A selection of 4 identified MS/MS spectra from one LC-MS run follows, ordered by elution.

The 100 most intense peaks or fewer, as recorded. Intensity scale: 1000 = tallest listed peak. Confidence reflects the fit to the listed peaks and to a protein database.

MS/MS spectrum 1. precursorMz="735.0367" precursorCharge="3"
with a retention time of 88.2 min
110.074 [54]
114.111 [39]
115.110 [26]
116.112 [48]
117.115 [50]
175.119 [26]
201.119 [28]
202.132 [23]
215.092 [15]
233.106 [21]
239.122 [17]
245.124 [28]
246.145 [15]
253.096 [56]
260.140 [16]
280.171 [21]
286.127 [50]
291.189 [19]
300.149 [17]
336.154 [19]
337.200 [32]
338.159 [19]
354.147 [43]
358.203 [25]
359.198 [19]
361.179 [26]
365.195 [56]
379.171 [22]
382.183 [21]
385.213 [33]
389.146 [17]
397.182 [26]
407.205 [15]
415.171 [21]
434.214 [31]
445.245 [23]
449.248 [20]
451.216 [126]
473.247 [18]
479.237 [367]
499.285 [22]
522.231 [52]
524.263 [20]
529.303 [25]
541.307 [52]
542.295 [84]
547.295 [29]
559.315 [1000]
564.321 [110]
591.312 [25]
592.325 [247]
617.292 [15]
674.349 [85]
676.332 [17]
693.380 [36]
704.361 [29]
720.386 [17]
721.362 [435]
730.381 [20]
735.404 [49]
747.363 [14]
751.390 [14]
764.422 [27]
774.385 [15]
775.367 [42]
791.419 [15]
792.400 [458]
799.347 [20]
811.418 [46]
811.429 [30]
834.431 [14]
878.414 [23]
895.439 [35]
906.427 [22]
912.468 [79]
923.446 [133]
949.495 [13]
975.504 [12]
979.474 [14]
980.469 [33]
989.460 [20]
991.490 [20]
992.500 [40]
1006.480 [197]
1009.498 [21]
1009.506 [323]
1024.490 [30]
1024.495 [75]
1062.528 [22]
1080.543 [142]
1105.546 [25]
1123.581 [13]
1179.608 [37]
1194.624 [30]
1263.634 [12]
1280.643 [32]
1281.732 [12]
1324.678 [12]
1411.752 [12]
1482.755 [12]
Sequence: [+144.1021]-GYNIEAMTVAPTHDPSISR (0.99)
Modified residues: an iTRAQ 4-plex tag on the N-terminus
Elemental formula: C92[13C]3H151N26[15N]O31S
Calculated monoisotopic mass: 2202.0861 Da
Mass error: +1.0 ppm
Backbone bonds with an ion: 15 of 18
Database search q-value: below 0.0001
Neutral mass: 2202.088 Da
Residues the ladder does not order: P15-S18
Ion assignments:
- immonium H, 110.074
- reporter ion, 114.111
- reporter ion, 115.110
- reporter ion, 116.112
- reporter ion, 117.115
- y1+, 175.119
- b1+, 202.132
- y2-NH3+, 245.124
- int. HD, 253.096
- a2+, 337.200
- y3-NH3+, 358.203
- b2+, 365.195
- int. APTH, 407.205
- y4-NH3+, 445.245
- b3+, 479.237
- y5-H2O+, 541.307
- y5-NH3+, 542.295
- y5+, 559.315
- b4+, 592.325
- y6+, 674.349
- b5+, 721.362
- b6-H2O+, 774.385
- b6-NH3+, 775.367
- b6+, 792.400
- y7+, 811.418
- y8-NH3+, 895.439
- b7-NH3+, 906.427
- y8+, 912.468
- b7+, 923.446
- y9-H2O+, 991.490
- y18-H2O++, 992.500
- b8-H2O+, 1006.480
- y9+, 1009.506
- b8+, 1024.490
- y10-H2O+, 1062.528
- y10+, 1080.543
- b9-H2O+, 1105.546
- y11+, 1179.608
- y12-NH3+, 1263.634
- y12+, 1280.643
- y14+, 1482.755

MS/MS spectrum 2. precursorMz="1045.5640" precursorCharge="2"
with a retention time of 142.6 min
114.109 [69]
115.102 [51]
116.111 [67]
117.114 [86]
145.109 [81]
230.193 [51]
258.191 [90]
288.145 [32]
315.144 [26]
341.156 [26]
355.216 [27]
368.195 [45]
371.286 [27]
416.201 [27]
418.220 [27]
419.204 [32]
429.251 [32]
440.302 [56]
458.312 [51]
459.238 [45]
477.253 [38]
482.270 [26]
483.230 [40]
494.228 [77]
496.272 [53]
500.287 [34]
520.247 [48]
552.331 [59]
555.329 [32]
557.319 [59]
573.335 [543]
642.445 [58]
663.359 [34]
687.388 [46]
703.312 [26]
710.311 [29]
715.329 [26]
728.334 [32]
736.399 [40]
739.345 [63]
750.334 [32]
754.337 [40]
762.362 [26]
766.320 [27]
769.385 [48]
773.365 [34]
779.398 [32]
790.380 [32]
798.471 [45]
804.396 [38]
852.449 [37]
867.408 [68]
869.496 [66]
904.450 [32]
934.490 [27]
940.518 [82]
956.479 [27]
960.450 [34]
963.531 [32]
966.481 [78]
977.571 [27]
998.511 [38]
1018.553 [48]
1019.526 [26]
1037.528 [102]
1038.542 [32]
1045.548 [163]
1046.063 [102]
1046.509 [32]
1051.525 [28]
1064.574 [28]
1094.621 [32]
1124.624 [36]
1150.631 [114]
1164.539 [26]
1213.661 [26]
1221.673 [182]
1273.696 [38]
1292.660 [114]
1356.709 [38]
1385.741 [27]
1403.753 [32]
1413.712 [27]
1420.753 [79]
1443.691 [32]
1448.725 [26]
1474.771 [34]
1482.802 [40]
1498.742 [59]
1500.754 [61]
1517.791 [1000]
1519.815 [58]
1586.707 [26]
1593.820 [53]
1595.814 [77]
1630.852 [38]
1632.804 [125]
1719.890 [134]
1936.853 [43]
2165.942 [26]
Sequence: [+144.1021]-ILSDPQAALAVQGWSSFR (0.99)
Modified residues: an iTRAQ 4-plex tag on the N-terminus
Elemental formula: C92[13C]3H148N25[15N]O27
Calculated monoisotopic mass: 2089.1078 Da
Mass error: +2.7 ppm
Backbone bonds with an ion: 11 of 17
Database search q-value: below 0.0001
Neutral mass: 2089.113 Da
Residues the ladder does not order: L2-S3, G13-R18
Ion assignments:
- reporter ion, 114.109
- reporter ion, 115.102
- reporter ion, 116.111
- reporter ion, 117.114
- intact tag, 145.109
- b1+, 258.191
- b3-H2O+, 440.302
- b3+, 458.312
- b4-H2O+, 555.329
- b4+, 573.335
- y6+, 739.345
- b7-NH3+, 852.449
- y7+, 867.408
- b7+, 869.496
- b8+, 940.518
- y8+, 966.481
- y9+, 1037.528
- b10+, 1124.624
- y12+, 1292.660
- y13+, 1420.753
- y14-NH3+, 1500.754
- y14+, 1517.791
- y15+, 1632.804

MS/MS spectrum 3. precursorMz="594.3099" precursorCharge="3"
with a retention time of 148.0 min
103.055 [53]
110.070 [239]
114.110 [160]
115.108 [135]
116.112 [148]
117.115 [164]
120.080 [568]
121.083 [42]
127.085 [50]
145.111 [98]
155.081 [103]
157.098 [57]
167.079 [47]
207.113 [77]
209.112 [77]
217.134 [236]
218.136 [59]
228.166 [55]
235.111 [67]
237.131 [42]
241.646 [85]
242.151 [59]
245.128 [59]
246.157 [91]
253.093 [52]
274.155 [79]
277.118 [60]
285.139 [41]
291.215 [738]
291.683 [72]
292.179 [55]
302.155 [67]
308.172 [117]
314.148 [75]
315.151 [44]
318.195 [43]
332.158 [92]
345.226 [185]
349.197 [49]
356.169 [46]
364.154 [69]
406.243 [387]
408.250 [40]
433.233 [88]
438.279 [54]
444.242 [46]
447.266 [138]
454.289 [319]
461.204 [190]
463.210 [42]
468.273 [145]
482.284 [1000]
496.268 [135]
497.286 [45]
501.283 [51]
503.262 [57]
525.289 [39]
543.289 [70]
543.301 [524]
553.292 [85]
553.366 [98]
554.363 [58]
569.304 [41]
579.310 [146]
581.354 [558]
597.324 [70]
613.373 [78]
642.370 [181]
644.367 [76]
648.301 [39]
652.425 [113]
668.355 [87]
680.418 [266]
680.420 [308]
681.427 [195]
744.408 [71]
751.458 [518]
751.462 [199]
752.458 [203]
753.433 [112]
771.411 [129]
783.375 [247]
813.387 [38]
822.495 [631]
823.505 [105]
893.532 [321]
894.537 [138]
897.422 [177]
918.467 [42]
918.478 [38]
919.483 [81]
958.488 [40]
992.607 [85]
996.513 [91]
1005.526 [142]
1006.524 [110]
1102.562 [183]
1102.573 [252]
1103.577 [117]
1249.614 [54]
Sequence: [+144.1021]-FGFTADNVVAHFQAL (0.99)
Modified residues: an iTRAQ 4-plex tag on the N-terminus
Elemental formula: C81[13C]3H121N20[15N]O22
Calculated monoisotopic mass: 1779.9066 Da
Mass error: +0.7 ppm
Backbone bonds with an ion: 9 of 14
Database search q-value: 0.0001
Neutral mass: 1779.908 Da
Residues the ladder does not order: V9-A10, H11-L15
Ion assignments:
- immonium H, 110.070
- reporter ion, 114.110
- reporter ion, 115.108
- reporter ion, 116.112
- reporter ion, 117.115
- immonium F, 120.080
- immonium F iso1, 121.083
- intact tag, 145.111
- b1+, 292.179
- y5++, 308.172
- b2+, 349.197
- a3+, 468.273
- b3+, 496.268
- b4-H2O+, 579.310
- b4+, 597.324
- b5+, 668.355
- b6+, 783.375
- b7+, 897.422
- b8+, 996.513

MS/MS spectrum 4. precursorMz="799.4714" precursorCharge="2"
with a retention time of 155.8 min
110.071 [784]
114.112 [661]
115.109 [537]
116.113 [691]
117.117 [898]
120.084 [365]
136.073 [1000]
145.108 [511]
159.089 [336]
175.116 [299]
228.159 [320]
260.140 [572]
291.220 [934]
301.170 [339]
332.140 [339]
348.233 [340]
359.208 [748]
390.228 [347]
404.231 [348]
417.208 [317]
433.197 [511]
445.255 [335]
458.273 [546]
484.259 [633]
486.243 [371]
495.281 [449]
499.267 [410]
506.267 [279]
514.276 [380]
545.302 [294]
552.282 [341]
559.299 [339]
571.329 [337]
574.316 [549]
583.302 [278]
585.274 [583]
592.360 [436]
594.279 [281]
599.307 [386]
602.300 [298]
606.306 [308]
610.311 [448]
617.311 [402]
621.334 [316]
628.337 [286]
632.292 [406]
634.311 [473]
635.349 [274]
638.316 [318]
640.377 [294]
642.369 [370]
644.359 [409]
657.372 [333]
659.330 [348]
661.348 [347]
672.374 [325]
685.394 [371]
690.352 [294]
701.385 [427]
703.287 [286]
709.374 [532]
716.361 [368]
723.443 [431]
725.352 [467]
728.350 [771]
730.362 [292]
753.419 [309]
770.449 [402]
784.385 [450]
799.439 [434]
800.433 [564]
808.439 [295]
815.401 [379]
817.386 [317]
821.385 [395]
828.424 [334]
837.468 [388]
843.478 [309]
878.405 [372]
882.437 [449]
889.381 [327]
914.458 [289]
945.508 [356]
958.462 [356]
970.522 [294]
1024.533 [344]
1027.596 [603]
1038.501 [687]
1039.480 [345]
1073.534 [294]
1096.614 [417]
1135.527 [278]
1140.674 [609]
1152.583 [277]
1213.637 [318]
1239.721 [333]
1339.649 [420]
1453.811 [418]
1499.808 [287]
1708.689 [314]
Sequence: [+144.1021]-DVVINLVGILNER (0.90)
Modified residues: an iTRAQ 4-plex tag on the N-terminus
Elemental formula: C68[13C]3H124N19[15N]O21
Calculated monoisotopic mass: 1596.9321 Da
Mass error: -2.4 ppm
Backbone bonds with an ion: 7 of 12
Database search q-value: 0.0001
Neutral mass: 1596.928 Da
Residues the ladder does not order: L6-V7, G8-E12
Ion assignments:
- reporter ion, 114.112
- reporter ion, 115.109
- reporter ion, 116.113
- reporter ion, 117.117
- intact tag, 145.108
- y1+, 175.116
- b1+, 260.140
- b2+, 359.208
- b3+, 458.273
- b5+, 685.394
- y6+, 701.385
- y9+, 1027.596
- y10+, 1140.674
- y11+, 1239.721

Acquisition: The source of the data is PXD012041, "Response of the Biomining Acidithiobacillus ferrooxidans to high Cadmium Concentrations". Taxon: Acidithiobacillus ferrooxidans ATCC 53993. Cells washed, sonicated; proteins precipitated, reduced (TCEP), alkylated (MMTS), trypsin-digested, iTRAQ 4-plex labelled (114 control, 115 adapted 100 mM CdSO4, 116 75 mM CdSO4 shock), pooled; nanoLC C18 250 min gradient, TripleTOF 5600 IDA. Protease for the digest: trypsin. Spectra were acquired on TripleTOF 5600.